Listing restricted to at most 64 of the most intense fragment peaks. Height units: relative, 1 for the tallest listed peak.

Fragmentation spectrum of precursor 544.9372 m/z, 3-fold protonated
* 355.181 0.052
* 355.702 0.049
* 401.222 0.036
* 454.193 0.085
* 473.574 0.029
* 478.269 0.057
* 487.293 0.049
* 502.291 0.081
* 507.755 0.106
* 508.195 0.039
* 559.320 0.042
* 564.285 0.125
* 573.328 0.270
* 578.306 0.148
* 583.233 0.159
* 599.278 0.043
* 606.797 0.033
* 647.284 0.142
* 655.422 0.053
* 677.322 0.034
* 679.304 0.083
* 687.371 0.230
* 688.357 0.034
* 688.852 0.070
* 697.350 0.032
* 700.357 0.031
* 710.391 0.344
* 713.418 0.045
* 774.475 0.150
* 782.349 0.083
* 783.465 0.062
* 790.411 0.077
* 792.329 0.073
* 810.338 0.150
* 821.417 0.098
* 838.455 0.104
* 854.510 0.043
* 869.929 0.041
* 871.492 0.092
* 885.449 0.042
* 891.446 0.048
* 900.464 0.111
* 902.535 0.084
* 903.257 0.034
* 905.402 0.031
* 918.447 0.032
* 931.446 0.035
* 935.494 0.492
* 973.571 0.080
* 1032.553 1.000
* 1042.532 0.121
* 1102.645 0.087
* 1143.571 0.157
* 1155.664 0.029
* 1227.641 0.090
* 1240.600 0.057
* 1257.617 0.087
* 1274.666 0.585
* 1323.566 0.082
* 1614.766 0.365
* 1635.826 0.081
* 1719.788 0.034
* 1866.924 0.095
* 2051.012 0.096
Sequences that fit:
- QEVDEPPQHALRVD (99%)
Precursor error: -0.4 ppm
Backbone bonds with an ion: 7 of 13
Source protein: Phosphatidylethanolamine-binding protein 1 (Pebp1, P70296)
Species: Mus musculus
Precursor neutral mass: 1631.790 Da
Fragment matches: 502.291 y4 | 573.328 y5 | 710.391 y6 | 355.702 y6^2 | 838.455 y7 | 935.494 y8 | 1032.553 y9 | 688.357 y12^2 | 821.417 y7-NH3 | 1143.571 y10-H2O | 454.193 b4-H2O | 583.233 b5-H2O | 905.402 b8-H2O

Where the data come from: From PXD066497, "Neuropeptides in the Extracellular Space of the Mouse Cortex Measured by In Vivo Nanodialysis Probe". The sample was sourced from Mus musculus. Digestion protocol: none (no protease). Acquisition was done on timsTOF Pro.